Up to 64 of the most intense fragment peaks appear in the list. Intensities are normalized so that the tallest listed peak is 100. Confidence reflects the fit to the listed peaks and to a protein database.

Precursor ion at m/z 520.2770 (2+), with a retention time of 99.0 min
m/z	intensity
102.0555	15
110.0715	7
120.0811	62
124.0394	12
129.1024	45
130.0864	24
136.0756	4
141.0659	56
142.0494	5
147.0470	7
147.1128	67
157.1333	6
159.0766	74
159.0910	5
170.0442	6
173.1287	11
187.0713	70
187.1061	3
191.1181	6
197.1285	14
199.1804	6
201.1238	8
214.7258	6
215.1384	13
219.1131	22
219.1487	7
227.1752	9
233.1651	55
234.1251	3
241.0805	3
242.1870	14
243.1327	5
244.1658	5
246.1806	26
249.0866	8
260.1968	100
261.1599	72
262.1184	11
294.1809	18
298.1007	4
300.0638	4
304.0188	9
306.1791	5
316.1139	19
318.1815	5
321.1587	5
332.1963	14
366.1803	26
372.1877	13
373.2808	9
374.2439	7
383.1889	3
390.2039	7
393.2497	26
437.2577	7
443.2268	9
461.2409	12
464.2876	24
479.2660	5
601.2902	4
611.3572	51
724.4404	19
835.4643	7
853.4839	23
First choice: GEEIFAFVK
Confidence in the match: 99%
Molecular formula: C50H74N10O14
Intensity explained: 67%
Bond coverage: 7 of 8
Protein match: Methyl-accepting chemotaxis protein (HCBAA847_2155, A0AAI8QH60)
Protein positions: 70-78
Protein's organism: Helicobacter cinaedi
Residues the ladder does not order: G1-E2
Annotated peaks:
102.0555	Imm-E
120.0811	Imm-F
129.1024	y1-H2O
130.0864	y1-NH3
147.1128	y1
159.0766	a2
187.0713	b2
191.1181	internal FA-CO
215.1384	internal EI-CO
219.1131	internal FA
233.1651	internal IF-CO
243.1327	internal EI
246.1806	y2
261.1599	internal IF
298.1007	b3-H2O
306.1791	y5^2+
316.1139	b3
318.1815	internal AFV
332.1963	internal IFA
366.1803	internal FAF
390.2039	internal EIF
393.2497	y3
461.2409	internal EIFA
464.2876	y4
479.2660	internal IFAF
611.3572	y5
724.4404	y6
835.4643	y7-H2O
853.4839	y7

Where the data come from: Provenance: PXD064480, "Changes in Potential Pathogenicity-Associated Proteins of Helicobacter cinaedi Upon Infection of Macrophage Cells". Organism(s): Helicobacter cinaedi CCUG 18818 = ATCC BAA-847. Sample details: strain: ATCC BAA-847. Cleavage enzyme: trypsin. Analysis was carried out on Q Exactive HF.